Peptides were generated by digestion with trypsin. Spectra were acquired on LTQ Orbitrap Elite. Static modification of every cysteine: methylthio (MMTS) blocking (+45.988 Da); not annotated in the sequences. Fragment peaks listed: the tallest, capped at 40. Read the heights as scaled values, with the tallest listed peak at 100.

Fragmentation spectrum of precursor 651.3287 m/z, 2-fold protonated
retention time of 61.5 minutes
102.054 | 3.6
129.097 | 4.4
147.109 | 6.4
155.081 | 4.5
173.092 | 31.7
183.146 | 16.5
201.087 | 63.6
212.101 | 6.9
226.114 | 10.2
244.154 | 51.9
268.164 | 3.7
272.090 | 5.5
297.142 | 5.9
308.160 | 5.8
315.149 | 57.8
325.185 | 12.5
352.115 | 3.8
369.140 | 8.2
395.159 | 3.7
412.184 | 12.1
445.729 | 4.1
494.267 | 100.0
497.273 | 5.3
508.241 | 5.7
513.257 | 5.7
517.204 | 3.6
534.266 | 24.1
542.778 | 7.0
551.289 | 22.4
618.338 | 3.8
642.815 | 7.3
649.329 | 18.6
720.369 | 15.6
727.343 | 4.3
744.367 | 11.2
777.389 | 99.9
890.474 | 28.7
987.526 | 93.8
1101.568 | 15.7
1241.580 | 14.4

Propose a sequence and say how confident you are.
1. AENPLGANGYAPK - secure, 99%

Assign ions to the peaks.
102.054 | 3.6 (imm. E)
129.097 | 4.4 (none)
147.109 | 6.4 (none)
155.081 | 4.5 (none)
173.092 | 31.7 (a2)
183.146 | 16.5 (none)
201.087 | 63.6 (b2)
212.101 | 6.9 (internal-NP)
226.114 | 10.2 (none)
244.154 | 51.9 (none)
268.164 | 3.7 (internal-PLG)
272.090 | 5.5 (none)
297.142 | 5.9 (none)
308.160 | 5.8 (none)
315.149 | 57.8 (none)
325.185 | 12.5 (internal-NPL)
352.115 | 3.8 (none)
369.140 | 8.2 (none)
395.159 | 3.7 (b4-NH3)
412.184 | 12.1 (b4)
445.729 | 4.1 (none)
494.267 | 100.0 (y10^2)
497.273 | 5.3 (none)
508.241 | 5.7 (b5-NH3)
513.257 | 5.7 (none)
517.204 | 3.6 (none)
534.266 | 24.1 (none)
542.778 | 7.0 (y11-NH3^2)
551.289 | 22.4 (y11^2)
618.338 | 3.8 (none)
642.815 | 7.3 (prec-NH3^2)
649.329 | 18.6 (y6)
720.369 | 15.6 (y7)
727.343 | 4.3 (none)
744.367 | 11.2 (none)
777.389 | 99.9 (y8)
890.474 | 28.7 (y9)
987.526 | 93.8 (y10)
1101.568 | 15.7 (y11)
1241.580 | 14.4 (none)

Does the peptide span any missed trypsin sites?
The peptide contains none.

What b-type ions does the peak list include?
b2 and b4.

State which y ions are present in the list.
y6, y7, y8, y9, y10 and y11.